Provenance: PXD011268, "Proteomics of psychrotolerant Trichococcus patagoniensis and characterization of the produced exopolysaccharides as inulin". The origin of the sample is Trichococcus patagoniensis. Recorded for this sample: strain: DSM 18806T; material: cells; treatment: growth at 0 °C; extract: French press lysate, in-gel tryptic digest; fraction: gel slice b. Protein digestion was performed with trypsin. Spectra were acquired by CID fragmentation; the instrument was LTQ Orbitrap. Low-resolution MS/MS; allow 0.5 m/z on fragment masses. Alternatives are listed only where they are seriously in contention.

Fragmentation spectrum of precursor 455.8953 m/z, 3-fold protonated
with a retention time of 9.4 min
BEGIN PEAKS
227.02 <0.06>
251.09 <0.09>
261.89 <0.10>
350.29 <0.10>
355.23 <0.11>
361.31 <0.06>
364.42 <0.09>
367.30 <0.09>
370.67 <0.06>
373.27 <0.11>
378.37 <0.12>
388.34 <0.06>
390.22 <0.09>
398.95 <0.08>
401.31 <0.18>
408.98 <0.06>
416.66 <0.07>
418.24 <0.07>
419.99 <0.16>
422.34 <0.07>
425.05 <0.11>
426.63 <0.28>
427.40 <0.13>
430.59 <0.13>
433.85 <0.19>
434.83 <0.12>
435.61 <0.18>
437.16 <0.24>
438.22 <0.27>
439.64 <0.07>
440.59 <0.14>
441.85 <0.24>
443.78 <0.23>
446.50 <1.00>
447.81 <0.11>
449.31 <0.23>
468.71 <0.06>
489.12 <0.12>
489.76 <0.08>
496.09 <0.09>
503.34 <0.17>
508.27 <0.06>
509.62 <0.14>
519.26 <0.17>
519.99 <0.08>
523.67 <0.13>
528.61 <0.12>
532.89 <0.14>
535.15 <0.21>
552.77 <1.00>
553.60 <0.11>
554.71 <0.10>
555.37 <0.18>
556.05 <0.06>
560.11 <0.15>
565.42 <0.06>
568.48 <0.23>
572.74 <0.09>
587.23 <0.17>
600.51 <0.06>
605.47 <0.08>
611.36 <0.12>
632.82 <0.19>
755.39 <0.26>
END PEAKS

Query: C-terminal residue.
Arginine, i.e. R.

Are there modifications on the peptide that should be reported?
Modified: yes (carbamidomethylation on C2).

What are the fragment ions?
361.31 = b3, 378.37 = y7^2, 390.22 = b7^2, 433.85 = b8^2, 446.50 = y8^2, 503.34 = y9^2, 552.77 = y10^2, 587.23 = y5, 611.36 = b5, 632.82 = y11^2, 755.39 = y7

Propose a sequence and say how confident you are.
TC(+57.02)VLHPASSTHR (99%)

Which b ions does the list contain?
b3, b5, b7 and b8.